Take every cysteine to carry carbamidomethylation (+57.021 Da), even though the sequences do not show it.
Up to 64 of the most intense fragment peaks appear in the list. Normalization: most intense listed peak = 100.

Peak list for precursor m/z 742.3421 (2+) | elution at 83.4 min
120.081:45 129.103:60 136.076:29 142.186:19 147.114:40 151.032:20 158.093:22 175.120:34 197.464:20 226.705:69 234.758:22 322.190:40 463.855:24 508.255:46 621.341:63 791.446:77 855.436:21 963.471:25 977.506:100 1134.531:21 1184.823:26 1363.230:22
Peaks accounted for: 977.506 = y9, 791.446 = y7, 621.341 = y5, 508.255 = y4, 120.081 = immonium F, 322.190 = y2, 175.120 = y1, 158.093 = y1-NH3
Assignment: SGTNM[Oxidation]GEGLLGEFR
Confidence: 0.90
Runners-up: none
Calculated mass: 1482.6773 Da
Precursor error: -5.1 ppm
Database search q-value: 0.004
Protein's organism: Homo sapiens
Observed mass: 1482.670 Da
Order taken from the database: S1-M5, G6-E7, G8-L9, G11-E12

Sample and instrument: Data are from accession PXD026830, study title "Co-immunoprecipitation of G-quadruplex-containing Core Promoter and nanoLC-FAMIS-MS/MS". Organism: Homo sapiens. Experimental condition: strain: HEK293T; material: nuclear extract; extract: pull-down with biotinylated G4-containing core promoter DNA; treatment: TMPyP4; dose: 20 µM. The proteins had been digested by trypsin. Peptides were fragmented with HCD and the spectra were recorded on Orbitrap Exploris 480.